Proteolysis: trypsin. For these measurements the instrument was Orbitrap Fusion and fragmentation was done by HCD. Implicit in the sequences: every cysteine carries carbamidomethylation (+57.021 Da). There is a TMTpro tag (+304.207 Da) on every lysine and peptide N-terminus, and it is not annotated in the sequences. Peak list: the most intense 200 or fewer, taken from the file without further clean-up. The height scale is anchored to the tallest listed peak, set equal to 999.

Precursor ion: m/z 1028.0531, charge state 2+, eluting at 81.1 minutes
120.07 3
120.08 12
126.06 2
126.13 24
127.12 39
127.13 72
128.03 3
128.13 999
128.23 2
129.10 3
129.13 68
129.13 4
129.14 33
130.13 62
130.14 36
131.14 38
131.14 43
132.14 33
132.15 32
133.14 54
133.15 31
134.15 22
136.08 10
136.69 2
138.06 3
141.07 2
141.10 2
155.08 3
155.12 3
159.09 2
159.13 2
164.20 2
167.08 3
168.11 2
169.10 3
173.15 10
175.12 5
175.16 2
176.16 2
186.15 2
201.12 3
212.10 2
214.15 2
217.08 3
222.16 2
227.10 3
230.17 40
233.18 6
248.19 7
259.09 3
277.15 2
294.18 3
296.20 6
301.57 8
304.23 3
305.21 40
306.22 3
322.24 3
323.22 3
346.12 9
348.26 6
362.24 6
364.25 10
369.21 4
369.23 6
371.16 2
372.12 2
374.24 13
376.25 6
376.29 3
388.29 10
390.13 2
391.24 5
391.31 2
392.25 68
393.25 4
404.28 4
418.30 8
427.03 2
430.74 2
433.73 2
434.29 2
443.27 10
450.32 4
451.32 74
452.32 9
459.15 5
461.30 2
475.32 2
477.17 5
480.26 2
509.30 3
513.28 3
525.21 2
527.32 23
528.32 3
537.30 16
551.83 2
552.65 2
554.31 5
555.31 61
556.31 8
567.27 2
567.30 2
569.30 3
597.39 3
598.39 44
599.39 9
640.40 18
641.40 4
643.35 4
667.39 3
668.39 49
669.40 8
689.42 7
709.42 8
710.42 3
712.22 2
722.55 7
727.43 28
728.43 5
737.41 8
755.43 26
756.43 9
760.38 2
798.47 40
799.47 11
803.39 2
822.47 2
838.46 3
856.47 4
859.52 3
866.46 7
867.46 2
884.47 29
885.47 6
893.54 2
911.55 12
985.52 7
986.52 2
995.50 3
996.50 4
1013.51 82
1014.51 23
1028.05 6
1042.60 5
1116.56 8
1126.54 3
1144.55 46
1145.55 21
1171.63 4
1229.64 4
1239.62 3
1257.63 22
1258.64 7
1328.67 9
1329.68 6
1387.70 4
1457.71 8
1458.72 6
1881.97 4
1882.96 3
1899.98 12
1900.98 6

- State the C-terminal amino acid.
  Lysine, K.

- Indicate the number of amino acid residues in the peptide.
  12 residues.

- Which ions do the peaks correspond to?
  120.08  imm(F)
126.13  reporter ion
127.12  reporter ion
127.13  reporter ion
128.13  reporter ion
129.13  reporter ion
129.13  reporter ion
129.14  reporter ion
130.13  reporter ion
130.14  reporter ion
131.14  reporter ion
131.14  reporter ion
132.14  reporter ion
132.15  reporter ion
133.14  reporter ion
133.15  reporter ion
134.15  reporter ion
136.08  imm(Y)
201.12  int. LS
217.08  int. SE
259.09  int. EE
277.15  int. YL
305.21  cleaved tag
306.22  cleaved tag isotope
346.12  int. SEE
364.25  a1
372.12  int. EEM-H2O
390.13  int. EEM
392.25  b1
393.25  b1 isotope
434.29  y1-NH3
451.32  y1
452.32  y1 isotope
477.17  int. SEEM
527.32  a2
528.32  a2 isotope
537.30  b2-H2O
555.31  b2
556.31  b2 isotope
598.39  y2
599.39  y2 isotope
640.40  a3
641.40  a3 isotope
668.39  b3
669.40  b3 isotope
709.42  y3-H2O
710.42  y3-H2O isotope
727.43  y3
728.43  y3 isotope
737.41  b4-H2O
755.43  b4
756.43  b4 isotope
798.47  y4
799.47  y4 isotope
856.47  a5
866.46  b5-H2O
867.46  b5-H2O isotope
884.47  b5
885.47  b5 isotope
893.54  y5-H2O
911.55  y5
985.52  a6
986.52  a6 isotope
995.50  b6-H2O
996.50  b6-H2O isotope
1013.51  b6
1014.51  b6 isotope
1028.05  parent(2+)
1042.60  y6
1116.56  a7
1126.54  b7-H2O
1144.55  b7
1145.55  b7 isotope
1171.63  y7
1229.64  a8
1239.62  b8-H2O
1257.63  b8
1258.64  b8 isotope
1328.67  b9
1329.68  b9 isotope
1457.71  b10
1458.72  b10 isotope

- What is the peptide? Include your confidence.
  SYLSEEMIAEFK
Assignment confidence: 99%

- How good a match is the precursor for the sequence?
  Error in ppm: +1.2 (calculated m/z 1028.0518).